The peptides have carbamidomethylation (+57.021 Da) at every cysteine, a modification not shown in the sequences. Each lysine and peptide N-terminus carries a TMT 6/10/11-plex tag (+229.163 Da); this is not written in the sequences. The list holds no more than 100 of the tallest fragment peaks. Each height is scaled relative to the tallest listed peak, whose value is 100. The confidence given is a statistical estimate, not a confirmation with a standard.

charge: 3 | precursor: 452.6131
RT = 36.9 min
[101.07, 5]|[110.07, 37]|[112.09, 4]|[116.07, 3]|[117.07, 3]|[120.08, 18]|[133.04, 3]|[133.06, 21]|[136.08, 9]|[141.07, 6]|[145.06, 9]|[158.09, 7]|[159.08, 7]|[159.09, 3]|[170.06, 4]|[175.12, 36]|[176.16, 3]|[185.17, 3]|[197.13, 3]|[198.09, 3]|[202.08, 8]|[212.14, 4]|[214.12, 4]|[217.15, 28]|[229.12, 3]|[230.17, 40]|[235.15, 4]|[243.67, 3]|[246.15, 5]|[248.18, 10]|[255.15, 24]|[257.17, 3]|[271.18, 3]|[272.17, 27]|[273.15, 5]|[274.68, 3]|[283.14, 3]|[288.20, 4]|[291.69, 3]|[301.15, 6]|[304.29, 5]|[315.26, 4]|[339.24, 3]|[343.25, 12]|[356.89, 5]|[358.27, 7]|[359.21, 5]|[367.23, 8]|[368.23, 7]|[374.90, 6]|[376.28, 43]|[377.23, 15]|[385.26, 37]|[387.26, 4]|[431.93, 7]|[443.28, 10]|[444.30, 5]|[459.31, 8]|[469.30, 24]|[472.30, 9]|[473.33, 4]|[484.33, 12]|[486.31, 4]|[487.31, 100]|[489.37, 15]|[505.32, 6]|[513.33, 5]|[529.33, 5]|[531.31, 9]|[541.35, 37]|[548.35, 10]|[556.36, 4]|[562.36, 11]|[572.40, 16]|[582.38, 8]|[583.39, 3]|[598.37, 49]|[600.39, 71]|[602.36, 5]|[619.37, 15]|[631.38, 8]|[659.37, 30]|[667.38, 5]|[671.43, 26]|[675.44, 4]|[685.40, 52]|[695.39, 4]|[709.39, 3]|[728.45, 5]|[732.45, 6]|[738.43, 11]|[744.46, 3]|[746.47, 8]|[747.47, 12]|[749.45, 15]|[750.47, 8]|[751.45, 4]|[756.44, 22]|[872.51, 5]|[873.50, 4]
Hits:
1. GVTIASGGVLPR - 99%
Calculated monoisotopic mass: 1354.8135 Da
Precursor error: +2.9 ppm
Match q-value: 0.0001
Observed mass: 1354.817 Da
Residues the ladder does not order: G1-T3
Peak annotations: 112.09 -> imm(R-NH3); 117.07 -> internal SG-CO; 141.07 -> internal AS-H2O; 145.06 -> internal SG; 158.09 -> y1-NH3+; 159.08 -> internal AS; 175.12 -> y1+; 202.08 -> internal SGG; 214.12 -> internal GGV; 230.17 -> cleaved tag; 255.15 -> y2-NH3+; 271.18 -> y5++; 272.17 -> y2+; 301.15 -> internal SGGV; 358.27 -> a2+; 368.23 -> y3-NH3+; 385.26 -> y3+; 459.31 -> a3+; 469.30 -> b3-H2O+; 484.33 -> y4+; 487.31 -> b3+; 541.35 -> y5+; 572.40 -> a4+; 582.38 -> b4-H2O+; 598.37 -> y6+; 600.39 -> b4+; 667.38 -> y7-H2O+; 671.43 -> b5+; 685.40 -> y7+; 738.43 -> y8-H2O+; 756.44 -> y8+; 872.51 -> b8+

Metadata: Origin (species): Rattus norvegicus. Conditions of this sample: material: adenohypophysis; multiplexed conditions: negative control and GnRH (gonadorelin) treated. Proteins were cut into peptides with trypsin. Peptides were fragmented with HCD and the spectra were recorded on Q Exactive HF.